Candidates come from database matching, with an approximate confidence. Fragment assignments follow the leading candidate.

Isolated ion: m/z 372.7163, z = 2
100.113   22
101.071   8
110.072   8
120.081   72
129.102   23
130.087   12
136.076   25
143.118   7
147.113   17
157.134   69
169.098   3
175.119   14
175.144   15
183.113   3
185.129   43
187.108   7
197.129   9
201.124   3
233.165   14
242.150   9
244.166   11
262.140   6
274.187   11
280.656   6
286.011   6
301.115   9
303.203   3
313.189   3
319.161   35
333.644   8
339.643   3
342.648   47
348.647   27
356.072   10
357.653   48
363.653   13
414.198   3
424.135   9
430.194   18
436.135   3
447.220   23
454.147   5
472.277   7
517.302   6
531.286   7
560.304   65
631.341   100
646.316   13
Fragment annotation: y1 +K (147.113), y2 +D (262.140), y3 +G (319.161), y4 +Q (447.220), y5 +I (560.304), y5 2+ (280.656), y6 +A (631.341), b2 +IA (185.129), y1-H2O (129.102), y1-NH3 (130.087), y4-NH3 (430.194), a2 (157.134), int. IQ (242.150), int. QGD (301.115), int. AIQ (313.189), int. IQGD (414.198), Q immonium (101.071)
Top hit: IAIQGDK, 99%
Modifications: none | Chemical formula: C32H57N9O11 | Monoisotopic mass: 743.4178 Da | Precursor mass error: +0.4 ppm | Explained intensity: 51% | Organism: Mus musculus | Measured neutral mass: 743.418 Da | Cleavage: one end was not made by the enzyme

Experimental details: Derived from Mus musculus. Sample details: material: brain. The sample was digested using trypsin. Tandem mass spectra were obtained on Q Exactive.